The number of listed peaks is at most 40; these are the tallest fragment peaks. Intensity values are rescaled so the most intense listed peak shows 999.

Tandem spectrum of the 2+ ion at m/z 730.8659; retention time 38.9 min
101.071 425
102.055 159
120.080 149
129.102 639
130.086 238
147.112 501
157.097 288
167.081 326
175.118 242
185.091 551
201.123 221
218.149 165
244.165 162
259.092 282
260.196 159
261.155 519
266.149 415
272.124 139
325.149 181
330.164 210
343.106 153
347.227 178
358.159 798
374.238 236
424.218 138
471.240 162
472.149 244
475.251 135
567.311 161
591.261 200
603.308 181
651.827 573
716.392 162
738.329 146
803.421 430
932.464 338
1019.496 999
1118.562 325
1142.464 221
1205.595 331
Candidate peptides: {"ASPSVSESLQQEAK": "near certain"}
Theoretical neutral mass: 1459.7155 Da
Precursor error: +1.2 ppm
Cleavages seen: 11 of 13
Measured neutral mass: 1459.717 Da
Order not fixed by the main ion series: A1-S2, Q11-E12
Peak annotations:
m/z 101.071: imm. Q
m/z 102.055: imm. E
m/z 129.102: y1-H2O
m/z 130.086: y1-NH3
m/z 147.112: y1
m/z 157.097: int(SP-CO)
m/z 167.081: int(SP-H2O)
m/z 185.091: int(SP)
m/z 201.123: y2-NH3
m/z 218.149: y2
m/z 272.124: int(SPS)
m/z 325.149: b4-H2O
m/z 330.164: y3-NH3
m/z 424.218: b5-H2O
m/z 475.251: y4
m/z 603.308: y5
m/z 651.827: y12²⁺
m/z 716.392: y6
m/z 803.421: y7
m/z 932.464: y8
m/z 1019.496: y9
m/z 1118.562: y10
m/z 1205.595: y11

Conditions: The sample under study is from Sparus aurata. Sample details: material: skin mucus; treatment: hypoxia. Digestion protease: trypsin. Data were collected on Q Exactive.